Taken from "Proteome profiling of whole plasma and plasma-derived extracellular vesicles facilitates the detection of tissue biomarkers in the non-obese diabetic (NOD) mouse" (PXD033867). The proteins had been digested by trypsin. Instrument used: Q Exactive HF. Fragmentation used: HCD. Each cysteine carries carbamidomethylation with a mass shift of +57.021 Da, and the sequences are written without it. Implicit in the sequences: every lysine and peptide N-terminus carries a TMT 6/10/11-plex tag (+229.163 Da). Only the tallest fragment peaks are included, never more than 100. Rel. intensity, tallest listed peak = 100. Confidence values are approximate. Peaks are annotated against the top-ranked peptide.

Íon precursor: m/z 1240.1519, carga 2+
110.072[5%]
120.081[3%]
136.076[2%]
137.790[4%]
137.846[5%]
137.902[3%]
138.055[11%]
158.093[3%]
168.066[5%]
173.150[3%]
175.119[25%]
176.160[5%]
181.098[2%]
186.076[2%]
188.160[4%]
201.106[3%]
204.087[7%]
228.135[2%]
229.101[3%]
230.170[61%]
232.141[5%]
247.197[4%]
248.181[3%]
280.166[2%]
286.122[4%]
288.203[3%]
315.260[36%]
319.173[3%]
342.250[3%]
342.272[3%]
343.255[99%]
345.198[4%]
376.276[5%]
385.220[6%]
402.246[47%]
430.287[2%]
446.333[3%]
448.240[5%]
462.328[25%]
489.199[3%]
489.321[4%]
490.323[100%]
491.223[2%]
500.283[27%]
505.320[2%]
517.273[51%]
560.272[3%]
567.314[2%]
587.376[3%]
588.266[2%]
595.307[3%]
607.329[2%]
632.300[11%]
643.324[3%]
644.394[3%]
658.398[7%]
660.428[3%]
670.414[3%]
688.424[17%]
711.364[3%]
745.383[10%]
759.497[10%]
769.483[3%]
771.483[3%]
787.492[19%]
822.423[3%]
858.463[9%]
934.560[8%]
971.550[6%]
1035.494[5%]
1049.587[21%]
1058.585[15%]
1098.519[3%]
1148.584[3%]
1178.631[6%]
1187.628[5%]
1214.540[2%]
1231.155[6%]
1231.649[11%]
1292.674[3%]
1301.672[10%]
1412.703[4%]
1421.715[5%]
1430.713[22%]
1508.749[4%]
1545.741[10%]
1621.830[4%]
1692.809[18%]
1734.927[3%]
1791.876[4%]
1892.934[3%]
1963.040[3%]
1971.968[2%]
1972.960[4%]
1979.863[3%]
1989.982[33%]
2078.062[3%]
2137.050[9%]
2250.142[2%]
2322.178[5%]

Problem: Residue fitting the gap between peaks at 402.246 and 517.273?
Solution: The residue mass of aspartate (D) is 115.027, which matches the gap of 115.027.

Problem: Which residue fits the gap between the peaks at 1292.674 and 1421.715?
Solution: The observed gap, 129.041, agrees with the residue mass of glutamate (E), 129.043.

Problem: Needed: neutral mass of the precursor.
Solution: Mass (neutral) 2478.289 Da, computed as (m/z − 1.00728) × 2.

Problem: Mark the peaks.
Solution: {"120.081": "immonium F", "158.093": "y(1)-17", "175.119": "y(1)", "228.135": "internal NI", "230.170": "cleaved tag", "288.203": "y(2)", "315.260": "a(1)", "343.255": "b(1)", "385.220": "y(3)-17", "402.246": "y(3)", "462.328": "a(2)", "490.323": "b(2)", "517.273": "y(4)", "560.272": "internal PTVFD", "587.376": "b(3)", "632.300": "y(5)", "660.428": "a(4)", "670.414": "b(4)-18", "688.424": "b(4)", "745.383": "y(6)", "759.497": "a(5)", "769.483": "b(5)-18", "787.492": "b(5)", "858.463": "y(7)", "934.560": "b(6)", "971.550": "y(8)", "1049.587": "b(7)", "1058.585": "y(9)", "1178.631": "b(8)", "1187.628": "y(10)", "1231.155": "p-18^2+", "1231.649": "p-18^2+ isotope", "1292.674": "b(9)", "1301.672": "y(11)", "1412.703": "y(12)-18", "1421.715": "b(10)", "1430.713": "y(12)", "1508.749": "b(11)", "1545.741": "y(13)", "1621.830": "b(12)", "1692.809": "y(14)", "1734.927": "b(13)", "1791.876": "y(15)", "1892.934": "y(16)", "1963.040": "b(15)", "1971.968": "y(17)-18", "1972.960": "y(17)-17", "1989.982": "y(17)", "2078.062": "b(16)", "2137.050": "y(18)"}

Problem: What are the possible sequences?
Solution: LFPTVFDENESLLLDDNIR
Estimated confidence: very strong

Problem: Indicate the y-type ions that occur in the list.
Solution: y1, y2, y3, y4, y5, y6, y7, y8, y9, y10, y11, y12, y13, y14, y15, y16, y17 and y18.